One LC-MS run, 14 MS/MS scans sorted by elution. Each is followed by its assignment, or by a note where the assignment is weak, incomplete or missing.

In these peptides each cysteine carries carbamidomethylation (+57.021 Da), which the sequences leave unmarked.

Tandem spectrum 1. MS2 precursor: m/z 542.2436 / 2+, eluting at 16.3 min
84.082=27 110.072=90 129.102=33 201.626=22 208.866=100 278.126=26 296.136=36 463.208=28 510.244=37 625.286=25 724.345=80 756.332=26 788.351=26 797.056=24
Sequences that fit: {"TGHYTTM[Oxidation]EK": "fairly confident, 90%"}
Precursor mass error: +2.2 ppm
Intensity explained: 57%
Order not fixed by the main ion series: T1-G2, T5-K9
Peak identities: 625.286: y5+, 788.351: y6+ +Y, 463.208: y7++ +H, 296.136: b3+ +TGH, 129.102: y1-H2O+, 278.126: b3-H2O+, 510.244: parent-CH4SO++, 84.082: imm. K-NH3, 110.072: imm. H

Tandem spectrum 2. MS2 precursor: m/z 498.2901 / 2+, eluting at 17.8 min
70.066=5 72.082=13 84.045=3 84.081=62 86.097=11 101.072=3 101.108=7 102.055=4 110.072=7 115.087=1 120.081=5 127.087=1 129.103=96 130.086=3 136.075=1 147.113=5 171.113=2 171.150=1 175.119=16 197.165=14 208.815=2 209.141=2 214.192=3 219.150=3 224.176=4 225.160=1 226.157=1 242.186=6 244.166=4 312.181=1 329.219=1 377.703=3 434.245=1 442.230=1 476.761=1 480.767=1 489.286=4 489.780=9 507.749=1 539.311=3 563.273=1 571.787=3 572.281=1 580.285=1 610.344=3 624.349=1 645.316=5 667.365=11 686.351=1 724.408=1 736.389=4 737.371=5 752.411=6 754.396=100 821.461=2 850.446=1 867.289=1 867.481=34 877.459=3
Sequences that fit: {"KISGANLHR": "confident, 99%"}
Precursor mass error: -1.6 ppm
Intensity explained: 60%
Order not fixed by the main ion series: N6-L7
Peak identities: 175.119: y1+ +R, 312.181: y2+ +H, 539.311: y4+ +NL, 610.344: y5+ +A, 667.365: y6+ +G, 754.396: y7+ +S, 377.703: y7++, 867.481: y8+ +I, 434.245: y8++, 242.186: b2+ +KI, 329.219: b3+ +S, 821.461: b8+, 736.389: y7-H2O+, 737.371: y7-NH3+, 850.446: y8-NH3+, 224.176: b2-H2O+, 225.160: b2-NH3+, 101.108: a1+, 214.192: a2+, 489.286: parent-H2O++, 489.780: parent-NH3++, 84.081: imm. K-NH3, 86.097: imm. L/I, 110.072: imm. H

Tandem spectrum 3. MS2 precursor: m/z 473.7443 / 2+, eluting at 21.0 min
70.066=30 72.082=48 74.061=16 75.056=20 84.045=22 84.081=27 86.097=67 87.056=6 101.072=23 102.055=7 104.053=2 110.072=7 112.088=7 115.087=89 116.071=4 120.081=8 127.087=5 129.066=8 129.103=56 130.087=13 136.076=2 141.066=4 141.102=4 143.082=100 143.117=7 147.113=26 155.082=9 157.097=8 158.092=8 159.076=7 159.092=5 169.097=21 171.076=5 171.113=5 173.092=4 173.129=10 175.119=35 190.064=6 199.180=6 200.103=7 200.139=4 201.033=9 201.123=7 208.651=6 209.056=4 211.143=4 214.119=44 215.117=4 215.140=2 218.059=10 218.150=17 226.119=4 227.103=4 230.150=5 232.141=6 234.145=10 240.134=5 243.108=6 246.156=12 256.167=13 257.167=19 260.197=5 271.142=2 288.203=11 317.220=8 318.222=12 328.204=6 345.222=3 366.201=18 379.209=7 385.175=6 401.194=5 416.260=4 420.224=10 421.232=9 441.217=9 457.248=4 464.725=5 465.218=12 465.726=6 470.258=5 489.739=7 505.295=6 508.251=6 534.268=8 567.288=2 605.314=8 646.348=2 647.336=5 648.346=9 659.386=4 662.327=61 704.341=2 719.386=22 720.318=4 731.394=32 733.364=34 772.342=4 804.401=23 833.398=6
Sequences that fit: {"AAAAGANWSK": "confident, 99%"}
Precursor mass error: +7.6 ppm
Intensity explained: 40%
Order not fixed by the main ion series: G5-A6
Peak identities: 147.113: y1+ +K, 234.145: y2+ +S, 420.224: y3+ +W, 534.268: y4+ +N, 662.327: y6+ +GA, 733.364: y7+ +A, 804.401: y8+ +A, 143.082: b2+ +AA, 214.119: b3+ +A, 129.103: y1-H2O+, 130.087: y1-NH3+, 115.087: a2+, 200.103: AAG internal, 243.108: GAN internal, 271.142: AAAG internal, 84.081: imm. K-NH3, 87.056: imm. N, 159.092: imm. W

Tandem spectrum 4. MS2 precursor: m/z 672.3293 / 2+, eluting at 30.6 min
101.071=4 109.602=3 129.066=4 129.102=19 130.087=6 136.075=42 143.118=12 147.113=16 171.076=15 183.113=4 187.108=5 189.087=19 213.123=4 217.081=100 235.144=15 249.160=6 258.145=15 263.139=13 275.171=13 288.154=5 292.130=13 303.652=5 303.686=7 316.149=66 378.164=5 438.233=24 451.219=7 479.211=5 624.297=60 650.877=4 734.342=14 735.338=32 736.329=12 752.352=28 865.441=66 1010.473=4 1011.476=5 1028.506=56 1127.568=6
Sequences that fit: {"TDVYLQGEYQK": "confident, 99%"}
Precursor mass error: +2.6 ppm
Intensity explained: 88%
Order not fixed by the main ion series: T1-D2, G7-E8
Peak identities: 147.113: y1+ +K, 275.171: y2+ +Q, 438.233: y3+ +Y, 624.297: y5+ +GE, 752.352: y6+ +Q, 865.441: y7+ +L, 1028.506: y8+ +Y, 1127.568: y9+ +V, 217.081: b2+ +TD, 316.149: b3+ +V, 479.211: b4+ +Y, 129.102: y1-H2O+, 130.087: y1-NH3+, 258.145: y2-NH3+, 734.342: y6-H2O+, 735.338: y6-NH3+, 1011.476: y8-NH3+, 189.087: a2+, 288.154: a3+, 451.219: a4+, 235.144: VY-CO internal, 263.139: VY internal, 292.130: YQ internal, 378.164: DVY internal, 101.071: imm. Q, 136.075: imm. Y

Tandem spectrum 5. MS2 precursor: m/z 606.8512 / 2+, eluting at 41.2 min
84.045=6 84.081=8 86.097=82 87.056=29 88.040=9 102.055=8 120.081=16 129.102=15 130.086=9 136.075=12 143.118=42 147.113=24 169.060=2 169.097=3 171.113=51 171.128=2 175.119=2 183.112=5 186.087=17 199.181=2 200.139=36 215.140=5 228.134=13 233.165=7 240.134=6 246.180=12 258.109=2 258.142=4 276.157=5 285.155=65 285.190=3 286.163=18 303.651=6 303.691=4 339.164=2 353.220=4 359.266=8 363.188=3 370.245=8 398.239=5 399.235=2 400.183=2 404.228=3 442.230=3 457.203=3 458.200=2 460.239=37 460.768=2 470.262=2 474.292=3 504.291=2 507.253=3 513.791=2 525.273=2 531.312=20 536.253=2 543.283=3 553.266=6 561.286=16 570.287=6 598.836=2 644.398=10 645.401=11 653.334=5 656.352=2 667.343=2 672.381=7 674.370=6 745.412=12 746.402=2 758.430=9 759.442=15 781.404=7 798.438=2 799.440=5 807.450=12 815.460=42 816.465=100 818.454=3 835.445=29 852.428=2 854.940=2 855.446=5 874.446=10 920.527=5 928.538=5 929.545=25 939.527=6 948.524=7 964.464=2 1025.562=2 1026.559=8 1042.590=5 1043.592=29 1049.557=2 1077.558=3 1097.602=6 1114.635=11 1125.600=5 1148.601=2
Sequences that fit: {"VANLGNLGDIVK": "confident, 99%"}
Precursor mass error: +0.4 ppm
Intensity explained: 42%
Order not fixed by the main ion series: V1-A2, G5-N6
Peak identities: 147.113: y1+ +K, 246.180: y2+ +V, 359.266: y3+ +I, 474.292: y4+ +D, 531.312: y5+ +G, 644.398: y6+ +L, 815.460: y8+ +GN, 928.538: y9+ +L, 1042.590: y10+ +N, 171.113: b2+ +VA, 285.155: b3+ +N, 398.239: b4+ +L, 129.102: y1-H2O+, 130.086: y1-NH3+, 798.438: y8-NH3+, 1025.562: y10-NH3+, 1049.557: b11-NH3+, 143.118: a2+, 370.245: a4+, 400.183: NLGD internal, 84.081: imm. K-NH3, 86.097: imm. L/I, 87.056: imm. N, 88.040: imm. D

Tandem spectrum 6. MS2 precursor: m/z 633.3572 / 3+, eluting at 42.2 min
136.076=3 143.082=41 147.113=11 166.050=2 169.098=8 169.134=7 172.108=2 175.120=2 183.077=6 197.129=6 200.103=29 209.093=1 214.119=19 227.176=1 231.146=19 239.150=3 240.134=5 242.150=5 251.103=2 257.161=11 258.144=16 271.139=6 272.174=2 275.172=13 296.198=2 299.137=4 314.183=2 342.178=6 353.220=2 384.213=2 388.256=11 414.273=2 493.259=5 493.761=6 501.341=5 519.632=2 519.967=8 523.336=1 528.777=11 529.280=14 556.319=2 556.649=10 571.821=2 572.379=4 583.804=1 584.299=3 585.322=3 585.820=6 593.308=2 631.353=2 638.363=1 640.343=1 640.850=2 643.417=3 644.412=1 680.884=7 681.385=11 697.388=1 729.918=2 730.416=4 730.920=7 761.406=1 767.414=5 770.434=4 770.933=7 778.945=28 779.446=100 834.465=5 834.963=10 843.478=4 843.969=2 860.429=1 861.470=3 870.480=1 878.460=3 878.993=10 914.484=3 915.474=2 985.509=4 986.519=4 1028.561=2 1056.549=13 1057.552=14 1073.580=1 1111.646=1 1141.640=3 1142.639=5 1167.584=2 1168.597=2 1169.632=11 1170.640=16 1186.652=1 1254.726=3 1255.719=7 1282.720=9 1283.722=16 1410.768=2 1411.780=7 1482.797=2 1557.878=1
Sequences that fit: {"VAAQPAVARDEFAALLQK": "fairly confident, 90%"}
Precursor mass error: +4.0 ppm
Intensity explained: 14%
Source protein: EvpB family type VI secretion protein (BGV66_03985, A0ABD6Q9D6)
Order not fixed by the main ion series: V1-A3, Q4-A6, A8-F12
Peak identities: 147.113: y1+ +K, 275.172: y2+ +Q, 388.256: y3+ +L, 501.341: y4+ +L, 572.379: y5+ +A, 643.417: y6+ +A, 631.353: y11++, 680.884: y12++ +V, 242.150: b3+ +VAA, 257.161: y2-H2O+, 258.144: y2-NH3+, 681.385: y12++ isotope

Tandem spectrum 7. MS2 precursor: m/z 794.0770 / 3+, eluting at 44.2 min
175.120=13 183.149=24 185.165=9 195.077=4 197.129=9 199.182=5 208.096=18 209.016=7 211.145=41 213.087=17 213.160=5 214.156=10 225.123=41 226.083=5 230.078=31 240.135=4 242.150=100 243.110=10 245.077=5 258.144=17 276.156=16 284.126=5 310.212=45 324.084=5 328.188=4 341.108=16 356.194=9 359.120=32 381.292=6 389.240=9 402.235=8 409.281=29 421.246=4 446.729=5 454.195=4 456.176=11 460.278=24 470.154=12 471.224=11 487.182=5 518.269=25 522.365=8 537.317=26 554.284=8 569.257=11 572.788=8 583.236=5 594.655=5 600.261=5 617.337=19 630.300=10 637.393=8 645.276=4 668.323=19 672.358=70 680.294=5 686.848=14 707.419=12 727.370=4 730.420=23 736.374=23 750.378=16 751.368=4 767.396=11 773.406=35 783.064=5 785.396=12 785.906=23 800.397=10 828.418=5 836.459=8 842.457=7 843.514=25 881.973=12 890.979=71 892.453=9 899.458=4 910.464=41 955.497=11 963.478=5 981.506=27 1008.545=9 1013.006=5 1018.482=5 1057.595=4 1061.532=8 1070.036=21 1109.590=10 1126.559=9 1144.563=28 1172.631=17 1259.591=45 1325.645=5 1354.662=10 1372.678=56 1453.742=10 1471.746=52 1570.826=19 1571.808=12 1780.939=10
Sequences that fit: {"LQNDEPLVVIDYAHTPDALEK": "confident, 99%"}
Precursor mass error: +5.6 ppm
Intensity explained: 75%
Order not fixed by the main ion series: L1-Q2, P16-D17, E20-K21
Peak identities: 276.156: y2+ +EK, 389.240: y3+ +L, 460.278: y4+ +A, 672.358: y6+ +PD, 773.406: y7+ +T, 910.464: y8+ +H, 981.506: y9+ +A, 1144.563: y10+ +Y, 572.788: y10++, 1259.591: y11+ +D, 630.300: y11++, 1372.678: y12+ +I, 686.848: y12++, 1471.746: y13+ +V, 736.374: y13++, 1570.826: y14+ +V, 785.906: y14++, 842.457: y15++ +L, 1780.939: y16+ +P, 890.979: y16++, 955.497: y17++ +E, 1013.006: y18++ +D, 1070.036: y19++ +N, 242.150: b2+ +LQ, 356.194: b3+ +N, 471.224: b4+ +D, 600.261: b5+ +E, 1008.545: b9+, 258.144: y2-H2O+, 446.729: y8-H2O++, 1126.559: y10-H2O+, 1354.662: y12-H2O+, 727.370: y13-H2O++, 881.973: y16-H2O++, 1061.532: y19-NH3++, 225.123: b2-NH3+, 454.195: b4-NH3+, 583.236: b5-NH3+, 680.294: b6-NH3+, 892.453: b8-NH3+, 1453.742: b13-NH3+, 214.156: a2+, 183.149: PL-CO internal, 185.165: LV-CO internal, 211.145: PL internal, 213.087: PD internal, 213.160: LV internal, 230.078: ND internal, 243.110: QN internal, 245.077: DE internal, 284.126: PDA internal, 310.212: PLV internal, 328.188: VID internal, 341.108: NDE-H2O internal, 359.120: NDE internal, 409.281: PLVV internal, 456.176: NDEP internal, 487.182: QNDE internal, 522.365: PLVVI internal, 637.393: PLVVID internal

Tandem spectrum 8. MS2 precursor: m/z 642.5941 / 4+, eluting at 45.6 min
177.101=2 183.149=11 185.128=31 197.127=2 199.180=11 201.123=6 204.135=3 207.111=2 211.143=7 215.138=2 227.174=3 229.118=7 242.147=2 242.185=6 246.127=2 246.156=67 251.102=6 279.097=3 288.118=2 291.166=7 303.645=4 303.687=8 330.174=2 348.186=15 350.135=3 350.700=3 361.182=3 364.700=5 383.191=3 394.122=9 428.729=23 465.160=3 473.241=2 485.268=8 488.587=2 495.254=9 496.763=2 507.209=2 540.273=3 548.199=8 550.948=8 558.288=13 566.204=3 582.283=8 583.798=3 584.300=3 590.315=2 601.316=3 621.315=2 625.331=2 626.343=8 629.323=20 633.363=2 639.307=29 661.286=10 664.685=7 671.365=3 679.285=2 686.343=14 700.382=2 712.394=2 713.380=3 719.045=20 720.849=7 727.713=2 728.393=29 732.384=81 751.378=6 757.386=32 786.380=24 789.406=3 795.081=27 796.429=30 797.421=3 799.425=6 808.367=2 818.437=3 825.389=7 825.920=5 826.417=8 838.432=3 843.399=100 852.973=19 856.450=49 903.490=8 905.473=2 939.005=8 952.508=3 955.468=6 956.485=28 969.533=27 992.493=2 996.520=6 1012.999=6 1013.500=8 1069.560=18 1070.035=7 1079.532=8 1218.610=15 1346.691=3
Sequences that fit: {"ALIDYDATLKPSLSSAGFVTRDAR": "confident, 99%"}
Precursor mass error: +3.2 ppm
Intensity explained: 39%
Source protein: Small ribosomal subunit protein uS9 (rpsI, A0A0J5WJ52)
Order not fixed by the main ion series: A1-L2, S12-L13, A16-R21, A23-R24
Peak identities: 246.156: y2+ +AR, 361.182: y3+ +D, 496.763: y9++, 540.273: y10++ +S, 583.798: y11++ +S, 732.384: y14++ +PSL, 488.587: y14+++, 796.429: y15++ +K, 852.973: y16++ +L, 903.490: y17++ +T, 939.005: y18++ +A, 626.343: y18+++, 996.520: y19++ +D, 664.685: y19+++, 719.045: y20+++ +Y, 757.386: y21+++ +D, 795.081: y22+++ +I, 185.128: b2+ +AL, 601.316: b11++, 700.382: y6-NH3+, 1069.560: y20-NH3++, 558.288: b5-H2O+, 288.118: DAT internal, 350.135: YDA internal, 394.122: DYD internal, 465.160: DYDA internal, 507.209: IDYD internal, 584.300: y11++ isotope
Probable second peptide in the scan: AVSKGDAVQLIGFGSFGSGK, charge 3, m/z 642.34; its peaks: 204.135: y2+, 291.166: y3+, 348.186: y4+, 495.254: y5+, 582.283: y6+, 629.323: b7+, 639.307: y7+, 728.393: b8+, 786.380: y8+, 843.399: y9+, 856.450: b9+, 956.485: y10+, 969.533: b10+

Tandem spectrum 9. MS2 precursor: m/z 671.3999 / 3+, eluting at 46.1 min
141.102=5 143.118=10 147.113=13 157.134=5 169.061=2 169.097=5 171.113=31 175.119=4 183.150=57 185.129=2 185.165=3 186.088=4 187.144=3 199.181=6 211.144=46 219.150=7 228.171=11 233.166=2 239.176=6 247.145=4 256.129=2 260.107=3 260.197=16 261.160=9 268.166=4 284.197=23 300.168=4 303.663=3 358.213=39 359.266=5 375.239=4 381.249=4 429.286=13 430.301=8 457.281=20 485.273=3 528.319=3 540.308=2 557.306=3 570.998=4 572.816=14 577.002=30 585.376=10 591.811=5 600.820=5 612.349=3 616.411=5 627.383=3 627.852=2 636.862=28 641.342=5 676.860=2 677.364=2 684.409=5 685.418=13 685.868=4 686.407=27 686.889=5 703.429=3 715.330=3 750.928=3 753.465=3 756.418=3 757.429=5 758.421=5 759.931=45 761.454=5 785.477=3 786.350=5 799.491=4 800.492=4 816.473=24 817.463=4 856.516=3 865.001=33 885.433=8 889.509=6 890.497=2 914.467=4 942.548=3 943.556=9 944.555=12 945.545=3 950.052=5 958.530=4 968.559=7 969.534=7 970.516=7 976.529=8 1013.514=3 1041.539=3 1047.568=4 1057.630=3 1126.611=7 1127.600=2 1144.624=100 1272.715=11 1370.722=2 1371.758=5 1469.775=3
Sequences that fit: {"LGLPLFVKPASEGSSVAVLK": "confident, 99%"}
Precursor mass error: +3.0 ppm
Intensity explained: 72%
Order not fixed by the main ion series: F6-V7, E12-G13, S15-V16
Peak identities: 147.113: y1+ +K, 260.197: y2+ +L, 359.266: y3+ +V, 430.301: y4+ +A, 616.411: y6+ +SV, 703.429: y7+ +S, 889.509: y9+ +EG, 976.529: y10+ +S, 1047.568: y11+ +A, 1144.624: y12+ +P, 572.816: y12++, 1272.715: y13+ +K, 636.862: y13++, 759.931: y15++ +FV, 816.473: y16++ +L, 865.001: y17++ +P, 577.002: y17+++, 950.052: y19++ +GL, 171.113: b2+ +LG, 284.197: b3+ +L, 381.249: b4+ +P, 685.418: y7-H2O+, 958.530: y10-H2O+, 1126.611: y12-H2O+, 1127.600: y12-NH3+, 627.852: y13-H2O++, 750.928: y15-H2O++, 143.118: a2+, 141.102: PA-CO internal, 169.097: PA internal, 183.150: LP-CO internal, 211.144: LP internal, 219.150: FV-CO internal, 228.171: VK internal, 233.166: LF-CO internal, 247.145: FV internal, 256.129: PAS internal, 261.160: LF internal, 268.166: GLP internal, 358.213: PLF internal, 375.239: FVK internal, 457.281: PLFV internal, 585.376: PLFVK internal

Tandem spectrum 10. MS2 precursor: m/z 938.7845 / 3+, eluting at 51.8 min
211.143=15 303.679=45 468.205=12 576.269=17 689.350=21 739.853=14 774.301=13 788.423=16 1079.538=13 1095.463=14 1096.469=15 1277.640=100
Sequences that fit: {"EQEVYM[Oxidation]GELPLMTPTGSFVINGTER": "tentative, 40%", "EQEVYM[Oxidation]GEIPLMTPTGSFVINGTER": "tentative, 40%", "EQEVYMGELPLM[Oxidation]TPTGSFVINGTER": "doubtful, 5%"}
Peak identities (best match): 576.269: y5+, 689.350: y6+ +I, 788.423: y7+ +V, 1079.538: y10+ +GSF, 1277.640: y12+ +PT, 1095.463: b9+, 468.205: b4-H2O+, 211.143: LP internal, 1096.469: b9+ isotope

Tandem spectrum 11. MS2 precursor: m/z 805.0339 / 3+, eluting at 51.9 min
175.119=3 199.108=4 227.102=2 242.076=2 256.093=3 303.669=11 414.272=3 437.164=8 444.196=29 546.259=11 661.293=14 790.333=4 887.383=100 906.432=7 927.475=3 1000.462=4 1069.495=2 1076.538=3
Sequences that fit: {"WGSLYDALYGTDALPEDNGAER": "fairly confident, 90%"}
Precursor mass error: -2.9 ppm
Intensity explained: 89%
Source protein: Malate synthase G (glcB, A0AB73G1G5)
Order not fixed by the main ion series: W1-L8, G10-A13, N18-E21
Peak identities: 175.119: y1+ +R, 546.259: y5+, 661.293: y6+ +D, 790.333: y7+ +E, 887.383: y8+ +P, 444.196: y8++, 1000.462: y9+ +L, 906.432: b8+, 1069.495: b9+ +Y, 199.108: PE-CO internal, 227.102: PE internal, 437.164: YGTD internal

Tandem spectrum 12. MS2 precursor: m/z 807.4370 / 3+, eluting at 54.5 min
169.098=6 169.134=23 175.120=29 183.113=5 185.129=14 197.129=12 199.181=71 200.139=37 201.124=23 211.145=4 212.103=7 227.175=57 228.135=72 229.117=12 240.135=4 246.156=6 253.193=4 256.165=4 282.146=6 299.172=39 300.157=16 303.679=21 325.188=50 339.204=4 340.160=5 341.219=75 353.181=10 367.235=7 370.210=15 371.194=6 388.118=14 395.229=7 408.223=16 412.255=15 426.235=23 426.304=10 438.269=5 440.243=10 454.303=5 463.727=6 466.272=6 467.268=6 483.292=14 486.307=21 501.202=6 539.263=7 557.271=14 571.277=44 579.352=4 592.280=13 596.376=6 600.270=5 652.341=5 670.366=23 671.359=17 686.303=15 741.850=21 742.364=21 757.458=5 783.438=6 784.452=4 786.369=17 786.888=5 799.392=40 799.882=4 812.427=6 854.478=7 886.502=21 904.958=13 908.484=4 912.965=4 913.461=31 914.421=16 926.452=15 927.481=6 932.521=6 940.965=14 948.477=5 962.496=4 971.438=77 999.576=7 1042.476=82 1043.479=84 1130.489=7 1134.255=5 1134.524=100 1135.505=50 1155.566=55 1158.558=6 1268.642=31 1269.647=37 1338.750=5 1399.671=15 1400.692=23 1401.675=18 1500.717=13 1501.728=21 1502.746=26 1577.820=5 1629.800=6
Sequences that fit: {"LLNLAAPVQTMLLAGDLDMGHAR": "confident, 99%"}
Precursor mass error: +7.3 ppm
Intensity explained: 51%
Order not fixed by the main ion series: P7-Q9, G20-H21
Peak identities: 175.120: y1+ +R, 246.156: y2+ +A, 440.243: y4+ +GH, 571.277: y5+ +M, 686.303: y6+ +D, 799.392: y7+ +L, 914.421: y8+ +D, 971.438: y9+ +G, 1042.476: y10+ +A, 1155.566: y11+ +L, 1268.642: y12+ +L, 1399.671: y13+ +M, 1500.717: y14+ +T, 912.965: y17++ +PVQ, 948.477: y18++ +A, 227.175: b2+ +LL, 341.219: b3+ +N, 454.303: b4+ +L, 596.376: b6+ +AA, 742.364: y14-NH3++, 579.352: b6-NH3+, 199.181: a2+, 240.135: AAP internal, 256.165: LAA internal, 299.172: NLA internal, 325.188: PVQ internal, 339.204: AAPV internal, 370.210: NLAA internal, 412.255: LNLA internal, 426.235: PVQT internal, 1043.479: y10+ isotope, 1269.647: y12+ isotope, 1501.728: y14+ isotope

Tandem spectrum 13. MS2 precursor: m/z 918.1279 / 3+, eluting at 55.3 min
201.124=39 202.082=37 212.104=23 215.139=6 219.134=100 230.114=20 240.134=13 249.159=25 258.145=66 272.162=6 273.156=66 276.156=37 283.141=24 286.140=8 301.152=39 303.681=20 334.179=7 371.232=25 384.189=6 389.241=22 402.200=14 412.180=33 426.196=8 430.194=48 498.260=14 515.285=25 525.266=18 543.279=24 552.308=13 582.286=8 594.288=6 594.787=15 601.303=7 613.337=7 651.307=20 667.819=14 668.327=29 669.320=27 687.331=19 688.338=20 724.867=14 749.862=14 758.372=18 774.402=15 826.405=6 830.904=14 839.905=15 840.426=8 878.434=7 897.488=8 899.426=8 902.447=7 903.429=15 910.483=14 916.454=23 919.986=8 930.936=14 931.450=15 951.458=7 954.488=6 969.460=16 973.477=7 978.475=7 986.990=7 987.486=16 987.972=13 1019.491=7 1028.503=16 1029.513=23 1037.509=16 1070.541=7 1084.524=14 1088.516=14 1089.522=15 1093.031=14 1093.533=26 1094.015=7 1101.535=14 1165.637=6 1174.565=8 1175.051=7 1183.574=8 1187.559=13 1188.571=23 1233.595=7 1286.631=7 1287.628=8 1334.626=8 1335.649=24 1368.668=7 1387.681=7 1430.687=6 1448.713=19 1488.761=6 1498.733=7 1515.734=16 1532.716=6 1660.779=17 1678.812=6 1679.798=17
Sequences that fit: {"SGGVELGSPNAYDNNIRNLTQYLGSL": "fairly confident, 90%"}
Precursor mass error: +5.6 ppm
Intensity explained: 43%
Source protein: Uncharacterized protein (WS90_26100, A0A104A7F0)
Order not fixed by the main ion series: S1-G3, G7-S8, P9-A11, Y12-Q21, S25-L26
Peak identities: 219.134: y2+ +SL, 276.156: y3+ +G, 389.241: y4+ +L, 552.308: y5+ +Y, 202.082: b3+ +SGG, 301.152: b4+ +V, 430.194: b5+ +E, 543.279: b6+ +L, 687.331: b8+ +GS, 969.460: b11+ +PNA, 201.124: y2-H2O+, 258.145: y3-H2O+, 371.232: y4-H2O+, 283.141: b4-H2O+, 412.180: b5-H2O+, 525.266: b6-H2O+, 582.286: b7-H2O+, 669.320: b8-H2O+, 951.458: b11-H2O+, 273.156: a4+, 402.200: a5+, 515.285: a6+, 286.140: GVE internal, 334.179: YLG internal

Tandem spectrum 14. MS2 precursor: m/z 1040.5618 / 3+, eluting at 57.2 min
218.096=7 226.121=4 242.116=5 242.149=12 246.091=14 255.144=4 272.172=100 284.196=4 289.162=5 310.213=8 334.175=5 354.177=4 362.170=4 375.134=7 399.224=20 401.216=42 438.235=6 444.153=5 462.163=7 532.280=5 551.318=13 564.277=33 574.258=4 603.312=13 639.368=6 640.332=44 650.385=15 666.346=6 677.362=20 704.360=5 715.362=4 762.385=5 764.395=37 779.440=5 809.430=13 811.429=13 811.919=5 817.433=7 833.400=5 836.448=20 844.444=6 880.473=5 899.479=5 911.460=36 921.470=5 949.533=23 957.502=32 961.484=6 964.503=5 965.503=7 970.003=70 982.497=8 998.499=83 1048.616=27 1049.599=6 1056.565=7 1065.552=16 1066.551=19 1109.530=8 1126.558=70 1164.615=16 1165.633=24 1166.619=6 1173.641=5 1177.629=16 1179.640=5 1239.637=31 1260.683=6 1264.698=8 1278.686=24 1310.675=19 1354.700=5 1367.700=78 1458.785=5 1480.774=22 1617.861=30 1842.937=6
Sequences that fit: {"ALVDPGSPVLVETPTYLGALQSFSLYEPR": "fairly confident, 90%"}
Precursor mass error: +13.1 ppm
Intensity explained: 66%
Order not fixed by the main ion series: A1-V3, P5-S7, P8-V9, P14-Y16, P28-R29
Peak identities: 272.172: y2+ +PR, 401.216: y3+ +E, 564.277: y4+ +Y, 677.362: y5+ +L, 764.395: y6+ +S, 911.460: y7+ +F, 998.499: y8+ +S, 1126.558: y9+ +Q, 1239.637: y10+ +L, 1310.675: y11+ +A, 1367.700: y12+ +G, 1480.774: y13+ +L, 921.470: y16++ +PTY, 284.196: b3+ +ALV, 399.224: b4+ +D, 640.332: b7+ +PGS, 836.448: b9+ +PV, 949.533: b10+ +L, 1048.616: b11+ +V, 1177.629: b12+ +E, 1278.686: b13+ +T, 255.144: y2-NH3+, 1109.530: y9-NH3+, 1260.683: b13-H2O+, 1458.785: b15-H2O+, 242.149: LQ internal, 310.213: PVL internal, 334.175: YLG internal, 362.170: PTY internal, 438.235: PGSPV internal, 532.280: PTYLG internal, 551.318: PGSPVL internal, 603.312: PTYLGA internal, 639.368: PVLVET internal

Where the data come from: Sampled organism(s): Burkholderia sp. H5.7(2011). Sample details: strain: SRS-46; genome: SAMN08567954; material: cells; treatment: untreated (no uranium); dose: 0 µM uranium; time: 1 day; medium: 4 M medium with 0.04% yeast extract. The protease here was trypsin. The mass spectrometer used for acquisition was Q Exactive.